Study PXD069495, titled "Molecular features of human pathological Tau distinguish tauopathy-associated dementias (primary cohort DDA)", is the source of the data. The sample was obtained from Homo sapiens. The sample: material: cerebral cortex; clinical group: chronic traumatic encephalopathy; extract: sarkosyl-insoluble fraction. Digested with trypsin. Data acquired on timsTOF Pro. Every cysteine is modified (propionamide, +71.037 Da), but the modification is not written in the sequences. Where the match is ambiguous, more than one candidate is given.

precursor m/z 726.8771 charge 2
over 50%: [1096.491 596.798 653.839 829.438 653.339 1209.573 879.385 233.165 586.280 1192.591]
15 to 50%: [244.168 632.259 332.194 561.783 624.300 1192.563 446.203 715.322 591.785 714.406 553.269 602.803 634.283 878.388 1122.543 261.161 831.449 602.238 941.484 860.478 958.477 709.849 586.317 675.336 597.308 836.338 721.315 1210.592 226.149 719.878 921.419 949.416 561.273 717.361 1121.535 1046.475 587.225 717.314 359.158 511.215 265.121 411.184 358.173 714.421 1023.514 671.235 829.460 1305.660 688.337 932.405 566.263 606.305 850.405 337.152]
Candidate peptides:
1. FLAYEDKNDIPK - firm, 99%
Mods: none
Formula: C67H101N15O21
Monoisotopic mass: 1451.7296 Da
Error: +6.9 ppm
Cleavages seen: 9 of 11
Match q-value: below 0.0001
Organism: Homo sapiens
Measured neutral mass: 1451.740 Da
Residues whose order the peaks leave open: N8-D9, P11-K12
Ions assigned: 1096.491 b9, 596.798 y10^2, 653.839 y11^2 13C, 829.438 y7, 653.339 y11^2, 1209.573 b10, 233.165 a2, 1192.591 y10, 244.168 y2, 332.194 b3, 624.300 b5, 1192.563 b10-NH3, 1122.543 y9 13C, 261.161 b2, 958.477 y8, 586.317 y5, 721.315 b6-H2O, 561.273 y9^2, 1121.535 y9, 358.173 int(DKN), 714.421 y6, 1305.660 y11, 850.405 b7-NH3